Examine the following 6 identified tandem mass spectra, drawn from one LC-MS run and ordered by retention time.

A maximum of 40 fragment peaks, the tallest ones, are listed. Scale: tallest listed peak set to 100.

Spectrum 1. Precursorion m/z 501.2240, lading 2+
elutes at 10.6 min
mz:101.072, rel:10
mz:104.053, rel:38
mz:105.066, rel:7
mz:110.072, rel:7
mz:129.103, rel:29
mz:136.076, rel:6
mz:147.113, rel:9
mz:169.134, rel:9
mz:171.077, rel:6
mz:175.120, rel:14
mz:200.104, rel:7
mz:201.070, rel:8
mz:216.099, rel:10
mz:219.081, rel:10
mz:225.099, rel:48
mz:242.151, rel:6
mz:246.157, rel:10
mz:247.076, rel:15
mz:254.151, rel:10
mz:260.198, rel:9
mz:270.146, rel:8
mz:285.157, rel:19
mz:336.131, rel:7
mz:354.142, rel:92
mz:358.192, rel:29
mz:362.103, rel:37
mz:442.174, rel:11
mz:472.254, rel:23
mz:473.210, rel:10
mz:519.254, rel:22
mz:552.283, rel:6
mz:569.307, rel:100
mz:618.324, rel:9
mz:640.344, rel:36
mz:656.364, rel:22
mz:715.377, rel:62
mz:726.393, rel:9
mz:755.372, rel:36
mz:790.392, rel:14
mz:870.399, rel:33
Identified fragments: {"y5": 569.307, "Imm-M": 104.053, "b3": 362.103, "y6": 640.344, "y7": 755.372, "y8": 870.399, "y4": 472.254, "y5(2+)": 285.157, "b2": 247.076, "y1": 175.120, "a2": 219.081, "y2": 246.157, "y5-NH3": 552.283}
Peptide: MDDAPPEAR
Probability correct: 99%
Monoisotopic mass: 1000.4284 Da | Backbone bonds with an ion: 7 of 8

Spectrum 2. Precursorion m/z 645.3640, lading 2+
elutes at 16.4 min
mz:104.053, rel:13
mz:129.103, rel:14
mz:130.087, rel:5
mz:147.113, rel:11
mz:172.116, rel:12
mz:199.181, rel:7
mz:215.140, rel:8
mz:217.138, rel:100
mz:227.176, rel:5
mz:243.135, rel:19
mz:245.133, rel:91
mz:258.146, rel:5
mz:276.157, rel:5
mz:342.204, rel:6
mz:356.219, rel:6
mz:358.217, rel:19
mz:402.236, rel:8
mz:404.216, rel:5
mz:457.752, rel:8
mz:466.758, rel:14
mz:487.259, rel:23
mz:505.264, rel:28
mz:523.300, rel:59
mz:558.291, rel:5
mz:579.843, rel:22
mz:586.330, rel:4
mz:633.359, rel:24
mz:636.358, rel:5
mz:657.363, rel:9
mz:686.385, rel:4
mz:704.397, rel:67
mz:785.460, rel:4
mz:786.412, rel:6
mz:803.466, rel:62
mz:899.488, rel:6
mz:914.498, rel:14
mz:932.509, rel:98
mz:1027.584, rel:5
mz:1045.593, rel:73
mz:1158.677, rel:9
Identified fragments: {"a2": 217.138, "y8": 932.509, "b2": 245.133, "y9": 1045.593, "y6": 704.397, "y7": 803.466, "y9(2+)": 523.300, "y4": 505.264, "y5": 633.359, "b4": 487.259, "y10(2+)": 579.843, "b3": 358.217, "int IE": 243.135, "y8-H2O": 914.498, "y8(2+)": 466.758, "y1-H2O": 129.103, "Imm-M": 104.053, "y1": 147.113, "y10": 1158.677, "b6": 657.363, "int IE-CO": 215.140, "y7(2+)": 402.236, "y8-H2O(2+)": 457.752, "int LI-CO": 199.181, "int LIE": 356.219, "int IEV": 342.204, "y2": 276.157, "int LI": 227.176, "y1-NH3": 130.087, "y3": 404.216, "precursor-H2O(2+)": 636.358, "y2-H2O": 258.146, "y9-H2O": 1027.584, "b7": 785.460, "b5": 586.330, "y6-H2O": 686.385}
Peptide: MLIEVAKTQEK
Probability correct: 99%
Monoisotopic mass: 1288.7061 Da | Backbone bonds with an ion: 10 of 10

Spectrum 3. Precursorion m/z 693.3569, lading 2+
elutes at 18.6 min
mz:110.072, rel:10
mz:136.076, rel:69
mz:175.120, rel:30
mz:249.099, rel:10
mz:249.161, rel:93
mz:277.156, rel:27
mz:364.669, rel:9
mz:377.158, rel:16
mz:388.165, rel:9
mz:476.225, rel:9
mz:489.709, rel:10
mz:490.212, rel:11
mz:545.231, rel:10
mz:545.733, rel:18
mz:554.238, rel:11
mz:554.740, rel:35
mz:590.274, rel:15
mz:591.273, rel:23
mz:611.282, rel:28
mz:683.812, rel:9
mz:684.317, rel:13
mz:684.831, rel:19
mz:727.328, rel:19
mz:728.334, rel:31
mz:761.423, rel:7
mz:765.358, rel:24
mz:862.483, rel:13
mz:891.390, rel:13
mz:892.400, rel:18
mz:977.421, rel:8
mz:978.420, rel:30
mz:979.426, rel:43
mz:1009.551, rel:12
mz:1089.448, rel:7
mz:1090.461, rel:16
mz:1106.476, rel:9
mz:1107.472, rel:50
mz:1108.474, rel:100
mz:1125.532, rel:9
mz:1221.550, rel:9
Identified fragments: {"y1": 175.120, "b3": 377.158, "y7": 862.483, "y8": 1009.551, "b2": 249.099, "Imm-H": 110.072}
Peptide: (pyro)-QHQFTKVEMVR
Probability correct: 90%
Monoisotopic mass: 1384.6922 Da | Backbone bonds with an ion: 4 of 10

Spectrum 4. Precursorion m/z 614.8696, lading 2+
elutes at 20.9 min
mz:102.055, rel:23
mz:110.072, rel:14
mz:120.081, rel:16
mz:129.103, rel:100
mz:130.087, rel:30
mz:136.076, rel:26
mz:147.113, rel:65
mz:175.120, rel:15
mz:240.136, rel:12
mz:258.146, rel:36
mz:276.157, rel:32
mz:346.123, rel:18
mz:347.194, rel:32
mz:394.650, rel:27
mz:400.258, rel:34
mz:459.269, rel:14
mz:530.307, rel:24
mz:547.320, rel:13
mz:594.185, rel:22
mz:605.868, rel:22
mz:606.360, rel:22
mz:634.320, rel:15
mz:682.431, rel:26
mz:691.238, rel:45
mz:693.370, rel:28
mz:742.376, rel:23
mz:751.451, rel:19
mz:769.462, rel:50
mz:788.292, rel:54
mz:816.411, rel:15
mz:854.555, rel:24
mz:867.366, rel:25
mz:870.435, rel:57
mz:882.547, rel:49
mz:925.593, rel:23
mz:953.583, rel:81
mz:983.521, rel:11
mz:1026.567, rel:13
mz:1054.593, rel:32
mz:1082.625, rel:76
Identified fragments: {"y1-H2O": 129.103, "b9": 953.583, "b10": 1082.625, "y1": 147.113, "b7": 769.462, "b8": 882.547, "y2-H2O": 258.146, "y3": 347.194, "y2": 276.157, "y1-NH3": 130.087, "b6": 682.431, "a8": 854.555, "Imm-E": 102.055, "a9": 925.593, "precursor-NH3(2+)": 606.360, "precursor-H2O(2+)": 605.868, "b7-H2O": 751.451}
Peptide: LRELAVSLAEK
Probability correct: 99%
Monoisotopic mass: 1227.7187 Da | Backbone bonds with an ion: 5 of 10

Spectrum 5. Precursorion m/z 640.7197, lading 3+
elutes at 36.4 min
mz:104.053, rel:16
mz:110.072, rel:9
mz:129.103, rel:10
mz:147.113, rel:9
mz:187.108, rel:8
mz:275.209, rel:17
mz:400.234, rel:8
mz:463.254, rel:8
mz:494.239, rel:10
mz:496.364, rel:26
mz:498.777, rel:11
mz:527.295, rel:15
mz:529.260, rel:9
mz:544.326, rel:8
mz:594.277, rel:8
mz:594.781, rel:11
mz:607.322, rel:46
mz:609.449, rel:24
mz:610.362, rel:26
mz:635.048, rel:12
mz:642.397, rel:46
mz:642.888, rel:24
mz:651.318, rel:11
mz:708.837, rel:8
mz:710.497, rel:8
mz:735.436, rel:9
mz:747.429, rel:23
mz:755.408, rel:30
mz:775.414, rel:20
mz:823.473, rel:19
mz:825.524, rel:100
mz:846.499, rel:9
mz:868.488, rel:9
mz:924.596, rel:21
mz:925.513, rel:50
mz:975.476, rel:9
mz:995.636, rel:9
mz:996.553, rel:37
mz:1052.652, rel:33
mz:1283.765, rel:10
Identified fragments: {"b7": 825.524, "y8": 925.513, "y9": 996.553, "b10": 1052.652, "y6": 755.408, "b4": 496.364, "b5": 609.449, "b8": 924.596, "b15(2+)": 823.473, "y2": 275.209, "y4": 527.295, "precursor-NH3(3+)": 635.048, "y9(2+)": 498.777, "y1-H2O": 129.103, "y1": 147.113, "y7": 868.488, "Imm-H": 110.072, "b9": 995.636, "y3-NH3(2+)": 187.108, "b6": 710.497}
Peptide: RLLLLTDVAGILDHDKK
Probability correct: 99%
Monoisotopic mass: 1919.1204 Da | Backbone bonds with an ion: 11 of 16
Further peaks fit a co-eluting peptide: HGEGLLPAMSVSVPVLQVHPLPAGR, 4+, precursor 641.11. Ions: y4 400.234, b5 494.239, b6 607.322, y7 747.429, b8 775.414, y8 846.499, y12 1283.765

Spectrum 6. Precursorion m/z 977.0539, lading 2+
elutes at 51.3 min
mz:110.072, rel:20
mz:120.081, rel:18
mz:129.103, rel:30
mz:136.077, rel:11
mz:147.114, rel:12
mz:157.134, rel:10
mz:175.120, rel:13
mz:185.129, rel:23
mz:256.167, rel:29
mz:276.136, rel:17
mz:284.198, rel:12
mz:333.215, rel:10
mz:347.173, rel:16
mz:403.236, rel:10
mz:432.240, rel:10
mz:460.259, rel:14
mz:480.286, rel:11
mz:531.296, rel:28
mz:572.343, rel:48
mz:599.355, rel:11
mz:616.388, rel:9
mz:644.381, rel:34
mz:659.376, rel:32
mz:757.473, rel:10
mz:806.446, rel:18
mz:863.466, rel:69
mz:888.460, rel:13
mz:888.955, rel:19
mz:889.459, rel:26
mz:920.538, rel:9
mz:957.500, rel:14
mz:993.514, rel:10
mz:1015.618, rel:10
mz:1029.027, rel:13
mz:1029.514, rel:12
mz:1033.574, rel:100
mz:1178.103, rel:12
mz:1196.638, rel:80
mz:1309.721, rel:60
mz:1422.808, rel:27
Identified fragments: {"y11": 1033.574, "y12": 1196.638, "y9": 863.466, "y13": 1309.721, "y6": 572.343, "b6": 644.381, "y7": 659.376, "y1-H2O": 129.103, "b3": 256.167, "b5": 531.296, "y14": 1422.808, "b2": 185.129, "y8": 806.446, "Imm-F": 120.081, "int FQ": 276.136, "int AFQ": 347.173, "int LAFQ": 460.259, "y1": 147.114, "Imm-Y": 136.077, "a2": 157.134, "y3": 333.215, "b4": 403.236, "b7": 757.473, "y9(2+)": 432.240, "a6": 616.388, "b8": 920.538}
Peptide: ALAFQILYGLGFSPAASVK
Probability correct: 99%
Monoisotopic mass: 1952.0771 Da | Backbone bonds with an ion: 13 of 18

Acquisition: The study covers Nitratidesulfovibrio vulgaris str. Hildenborough and Methanococcus maripaludis S2. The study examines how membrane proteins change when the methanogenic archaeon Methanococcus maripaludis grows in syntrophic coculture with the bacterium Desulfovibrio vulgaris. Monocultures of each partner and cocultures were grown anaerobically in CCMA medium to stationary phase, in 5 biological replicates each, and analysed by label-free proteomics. Recorded for this sample: material: whole cells; medium: CCMA medium, anaerobic, 37 °C; time: stationary phase. The peptides result from digestion with trypsin. Spectra were acquired by HCD fragmentation; the instrument was Orbitrap Exploris 480.